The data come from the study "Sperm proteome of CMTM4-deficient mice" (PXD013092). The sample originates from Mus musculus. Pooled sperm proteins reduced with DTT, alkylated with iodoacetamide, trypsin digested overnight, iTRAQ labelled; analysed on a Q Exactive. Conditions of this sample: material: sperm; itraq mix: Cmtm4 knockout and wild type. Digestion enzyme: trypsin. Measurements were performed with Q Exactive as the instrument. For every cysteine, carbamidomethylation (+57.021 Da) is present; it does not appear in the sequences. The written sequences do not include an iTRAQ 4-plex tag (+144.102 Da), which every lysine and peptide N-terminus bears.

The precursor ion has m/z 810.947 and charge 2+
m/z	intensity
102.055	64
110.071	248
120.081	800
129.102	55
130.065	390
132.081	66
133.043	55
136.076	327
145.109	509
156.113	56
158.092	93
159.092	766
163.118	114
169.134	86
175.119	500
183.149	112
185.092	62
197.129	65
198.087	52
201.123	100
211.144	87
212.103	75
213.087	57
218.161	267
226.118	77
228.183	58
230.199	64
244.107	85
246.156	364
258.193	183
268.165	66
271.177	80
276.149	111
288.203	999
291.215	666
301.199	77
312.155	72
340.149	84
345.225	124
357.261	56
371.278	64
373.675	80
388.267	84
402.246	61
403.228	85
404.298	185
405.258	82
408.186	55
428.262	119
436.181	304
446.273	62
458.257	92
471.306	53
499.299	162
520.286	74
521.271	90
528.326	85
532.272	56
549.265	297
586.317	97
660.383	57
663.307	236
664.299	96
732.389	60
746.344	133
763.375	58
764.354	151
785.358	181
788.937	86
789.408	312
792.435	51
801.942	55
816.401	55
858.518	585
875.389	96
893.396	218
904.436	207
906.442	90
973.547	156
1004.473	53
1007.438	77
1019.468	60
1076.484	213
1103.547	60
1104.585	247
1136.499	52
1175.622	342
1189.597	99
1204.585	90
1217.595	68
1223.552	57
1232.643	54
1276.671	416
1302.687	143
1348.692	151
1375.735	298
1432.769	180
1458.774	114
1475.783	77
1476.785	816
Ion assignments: no assignments
Leading candidate: none found